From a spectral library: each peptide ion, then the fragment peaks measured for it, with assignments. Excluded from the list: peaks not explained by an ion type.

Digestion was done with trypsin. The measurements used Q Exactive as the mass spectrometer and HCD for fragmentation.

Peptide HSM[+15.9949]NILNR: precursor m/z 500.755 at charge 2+
104.054 15 imm(M)
110.072 100 imm(H)
112.087 3 imm(R-NH3)
158.093 7 y1-NH3
175.119 24 y1
225.099 17 b2
272.135 2 y2-NH3
289.163 3 y2
402.244 5 y3
491.745 6 precursor-H2O^2+
492.247 7 precursor-NH3^2+
629.370 7 y5
712.413 15 y6-CH4SO
776.403 2 y6
863.436 5 y7
Confidence in the match: 0.99